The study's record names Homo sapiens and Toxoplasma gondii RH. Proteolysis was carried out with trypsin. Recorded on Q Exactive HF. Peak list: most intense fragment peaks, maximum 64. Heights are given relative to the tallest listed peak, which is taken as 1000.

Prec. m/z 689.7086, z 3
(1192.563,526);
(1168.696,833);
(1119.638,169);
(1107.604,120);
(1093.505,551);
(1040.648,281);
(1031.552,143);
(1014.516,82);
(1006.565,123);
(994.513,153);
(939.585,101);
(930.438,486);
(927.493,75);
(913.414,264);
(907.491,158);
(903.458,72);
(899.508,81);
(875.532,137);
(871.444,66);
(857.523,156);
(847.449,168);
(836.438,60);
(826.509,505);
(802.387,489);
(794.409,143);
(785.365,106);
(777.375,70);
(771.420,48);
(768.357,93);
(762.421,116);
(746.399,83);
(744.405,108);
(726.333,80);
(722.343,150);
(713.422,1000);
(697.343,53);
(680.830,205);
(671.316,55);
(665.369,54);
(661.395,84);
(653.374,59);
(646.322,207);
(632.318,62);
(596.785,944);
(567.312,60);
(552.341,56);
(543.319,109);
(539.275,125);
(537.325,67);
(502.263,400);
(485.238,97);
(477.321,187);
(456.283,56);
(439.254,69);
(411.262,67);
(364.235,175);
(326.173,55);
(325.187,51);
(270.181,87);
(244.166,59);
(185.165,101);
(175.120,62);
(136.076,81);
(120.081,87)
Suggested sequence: LIHLPSLTVYQNWPTER
Confidence: 99%
Precursor mass error: +4.4 ppm; Explained intensity: 44%; Cleavages seen: 9 of 16; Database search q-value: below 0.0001; Taxon: Toxoplasma gondii; Order not fixed by the main ion series: L1-H3, P5-S6, L7-T8, N12-W13, P14-E16
Assigned peaks: 175.120 = y1; 502.263 = y4; 802.387 = y6; 930.438 = y7; 1093.505 = y8; 1192.563 = y9; 596.785 = y9++; 364.235 = b3; 477.321 = b4; 661.395 = b6; 875.532 = b8; 485.238 = y4-NH3; 671.316 = y5-NH3; 785.365 = y6-NH3; 913.414 = y7-NH3; 857.523 = b8-H2O; 1119.638 = b10-H2O; 411.262 = LPSL internal; 136.076 = Imm-Y